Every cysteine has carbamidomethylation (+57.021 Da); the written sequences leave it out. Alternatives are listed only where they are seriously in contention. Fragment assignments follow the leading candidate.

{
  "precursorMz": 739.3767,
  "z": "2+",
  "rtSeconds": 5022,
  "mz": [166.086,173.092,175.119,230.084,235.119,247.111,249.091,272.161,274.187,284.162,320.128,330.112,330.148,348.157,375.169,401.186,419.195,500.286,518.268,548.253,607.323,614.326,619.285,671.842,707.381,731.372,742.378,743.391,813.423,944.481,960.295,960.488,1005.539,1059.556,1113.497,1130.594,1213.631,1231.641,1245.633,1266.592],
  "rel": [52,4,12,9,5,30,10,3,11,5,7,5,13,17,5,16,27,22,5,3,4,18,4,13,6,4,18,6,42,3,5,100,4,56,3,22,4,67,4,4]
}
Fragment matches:
- y1 +R, 175.12
- y2 +V, 274.19
- y4 +PE, 500.29
- y5 +N, 614.33
- y6 +Q, 742.38
- y7 +A, 813.42
- y8 +F, 960.49
- y9 +V, 1059.56
- y10 +A, 1130.59
- y11 +T, 1231.64
- b2 +VM[Oxidation], 247.11
- b3 +T, 348.16
- b4 +A, 419.20
- b5 +V, 518.27
- y11-H2O, 1213.63
- y11-H2O²⁺, 607.32
- b3-CH4SO, 284.16
- b3-H2O, 330.15
- b4-H2O, 401.19
- prec-CH4SO²⁺, 707.38
- int(TA), 173.09
- int(M[Oxidation]T), 249.09
- int(TAV), 272.16
- int(M[Oxidation]TA), 320.13
Matches:
* VM[Oxidation]TAVFAQNPEVR | 99%
Mods: oxidation on M2
Chemical formula: C64H104N18O20S
Monoisotopic mass: 1476.7395 Da
Precursor mass error: -0.4 ppm
Intensity explained: 80%
Bonds covered: 10 of 12
From protein: 5-methyltetrahydropteroyltriglutamate--homocysteine methyltransferase (metE, O67606)
Location: 384-396
Precursor neutral mass: 1476.739 Da
Stretches of unproven order: V1-M2, P10-E11

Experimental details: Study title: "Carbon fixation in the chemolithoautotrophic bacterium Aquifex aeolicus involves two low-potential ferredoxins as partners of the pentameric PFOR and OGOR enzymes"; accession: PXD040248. The sample was obtained from Aquifex aeolicus. Sample conditions: strain: VF5; material: cells; medium: SME mineral medium with H2/CO2 and thiosulfate; time: late exponential phase; extract: soluble fraction. The proteins had been digested by trypsin. Instrument and fragmentation method: Q Exactive, HCD.